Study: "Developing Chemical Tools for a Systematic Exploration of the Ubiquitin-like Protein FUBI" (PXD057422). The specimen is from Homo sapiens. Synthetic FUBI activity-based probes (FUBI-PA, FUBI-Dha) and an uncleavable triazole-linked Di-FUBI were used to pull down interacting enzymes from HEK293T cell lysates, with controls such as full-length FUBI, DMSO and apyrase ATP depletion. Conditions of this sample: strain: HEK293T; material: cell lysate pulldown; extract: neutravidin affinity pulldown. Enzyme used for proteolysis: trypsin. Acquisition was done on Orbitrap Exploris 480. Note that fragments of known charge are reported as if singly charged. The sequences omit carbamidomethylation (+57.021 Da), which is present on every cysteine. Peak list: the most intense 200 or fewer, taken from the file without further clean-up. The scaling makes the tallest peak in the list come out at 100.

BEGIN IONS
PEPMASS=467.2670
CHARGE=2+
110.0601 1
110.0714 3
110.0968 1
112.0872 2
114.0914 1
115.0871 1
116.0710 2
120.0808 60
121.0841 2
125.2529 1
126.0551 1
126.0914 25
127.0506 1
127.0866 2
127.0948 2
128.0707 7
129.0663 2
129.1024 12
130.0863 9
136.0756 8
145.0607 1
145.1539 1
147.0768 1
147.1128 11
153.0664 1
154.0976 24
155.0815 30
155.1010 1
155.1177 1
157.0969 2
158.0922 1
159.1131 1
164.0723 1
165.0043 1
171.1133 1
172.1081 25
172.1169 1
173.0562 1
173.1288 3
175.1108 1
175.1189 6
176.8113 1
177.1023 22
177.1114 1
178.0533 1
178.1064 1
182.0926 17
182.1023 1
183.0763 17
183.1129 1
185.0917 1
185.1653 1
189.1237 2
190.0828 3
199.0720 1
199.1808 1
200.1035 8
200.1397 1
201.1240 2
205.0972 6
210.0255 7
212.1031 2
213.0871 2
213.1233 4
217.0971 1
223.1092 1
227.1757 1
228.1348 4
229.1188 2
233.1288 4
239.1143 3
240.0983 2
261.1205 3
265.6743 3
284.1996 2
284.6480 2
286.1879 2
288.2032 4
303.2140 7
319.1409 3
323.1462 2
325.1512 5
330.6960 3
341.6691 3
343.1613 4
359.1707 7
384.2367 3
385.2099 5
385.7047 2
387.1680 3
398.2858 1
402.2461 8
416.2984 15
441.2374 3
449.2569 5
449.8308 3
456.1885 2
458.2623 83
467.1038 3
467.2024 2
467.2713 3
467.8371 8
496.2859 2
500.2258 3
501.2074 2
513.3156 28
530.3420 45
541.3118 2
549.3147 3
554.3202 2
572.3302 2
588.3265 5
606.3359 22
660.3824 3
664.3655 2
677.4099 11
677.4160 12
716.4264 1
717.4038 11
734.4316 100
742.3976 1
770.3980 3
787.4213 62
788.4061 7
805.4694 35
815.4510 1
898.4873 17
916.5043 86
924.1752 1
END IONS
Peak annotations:
147.1128  y1
303.2140  y2
416.2984  y3
530.3420  y4
265.6743  y4(2+)
677.4099  y5
734.4316  y6
805.4694  y7
200.1035  b2
787.4213  b7
129.1024  y1-18
130.0863  y1-17
286.1879  y2-17
398.2858  y3-18
513.3156  y4-17
660.3824  y5-17
330.6960  y5-17(2+)
717.4038  y6-17
182.0926  b2-18
183.0763  b2-17
239.1143  b3-18
240.0983  b3-17
387.1680  b4-17
500.2258  b5-18
501.2074  b5-17
770.3980  b7-17
385.2099  b7-18(2+)
385.7047  b7-17(2+)
172.1081  a2
458.2623  p-18(2+)
129.0663  int AG
177.1023  int GF-28
200.1397  int NL-28
205.0972  int GF
228.1348  int NL
319.1409  int GFN
384.2367  int NLR
112.0872  Imm-R-17
120.0808  Imm-F
121.0841  Imm-F isotope
178.1064  int GF-28 isotope
Leading candidate: QAGFNLRK, 99%
Elemental formula: C41H68N14O11
Precursor error: +0.3 ppm
Intensity explained: 61%
Backbone bonds with an ion: 7 of 7
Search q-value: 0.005
Species: Homo sapiens
Cleavage: one end was not made by the enzyme